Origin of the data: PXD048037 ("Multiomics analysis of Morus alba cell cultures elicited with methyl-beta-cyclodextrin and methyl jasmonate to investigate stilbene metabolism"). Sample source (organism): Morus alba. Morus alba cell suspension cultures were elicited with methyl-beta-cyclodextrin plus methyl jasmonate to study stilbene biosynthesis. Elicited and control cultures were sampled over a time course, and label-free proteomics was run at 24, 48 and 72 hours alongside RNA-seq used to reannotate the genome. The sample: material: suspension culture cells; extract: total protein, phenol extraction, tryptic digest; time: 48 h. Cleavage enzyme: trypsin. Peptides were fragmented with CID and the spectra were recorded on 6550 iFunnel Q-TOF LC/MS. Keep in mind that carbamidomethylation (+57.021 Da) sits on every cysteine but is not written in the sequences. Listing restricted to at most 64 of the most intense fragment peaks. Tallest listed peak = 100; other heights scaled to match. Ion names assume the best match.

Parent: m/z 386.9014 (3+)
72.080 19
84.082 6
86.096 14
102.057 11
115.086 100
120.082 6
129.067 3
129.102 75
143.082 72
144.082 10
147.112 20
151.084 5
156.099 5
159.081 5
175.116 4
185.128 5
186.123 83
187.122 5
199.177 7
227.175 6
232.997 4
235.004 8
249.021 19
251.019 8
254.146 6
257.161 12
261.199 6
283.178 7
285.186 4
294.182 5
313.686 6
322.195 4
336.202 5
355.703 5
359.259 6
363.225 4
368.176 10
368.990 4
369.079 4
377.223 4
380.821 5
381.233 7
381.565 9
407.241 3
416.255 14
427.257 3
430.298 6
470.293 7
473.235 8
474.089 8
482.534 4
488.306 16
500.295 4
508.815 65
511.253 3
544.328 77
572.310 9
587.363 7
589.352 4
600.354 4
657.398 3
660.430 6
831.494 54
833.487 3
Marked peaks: y1 +K = 147.112 | y3 +VL = 359.259 | y4 +E = 488.306 | y7 +PFV = 831.494 | y7(2+) = 416.255 | y9(2+) +GK = 508.815 | y10(2+) +A = 544.328 | b2 +AA = 143.082 | b6 = 572.310 | b7(2+) +V = 336.202 | y1-H2O = 129.102 | y4-H2O = 470.293 | y5-H2O(2+) = 285.186 | y9-NH3(2+) = 500.295 | b5-H2O = 407.241 | a2 = 115.086 | prec-NH3(3+) = 381.233 | int. AG = 129.067 | int. GK = 186.123 | int. AGK = 257.161 | int. GKP = 283.178 | int. PFVE = 473.235 | Imm-V = 72.080 | Imm-K-NH3 = 84.082 | Imm-L/I = 86.096 | Imm-F = 120.082 | prec-NH3(3+)+i = 381.565
Suggested sequence: AAGKPFVEVLK, probability 99%
Modified residues: none
Elemental formula: C55H91N13O14
Calculated mass: 1157.6808 Da
Precursor mass error: +1.3 ppm
Intensity explained: 76%
Bond coverage: 7 of 10
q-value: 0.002
Precursor neutral mass: 1157.682 Da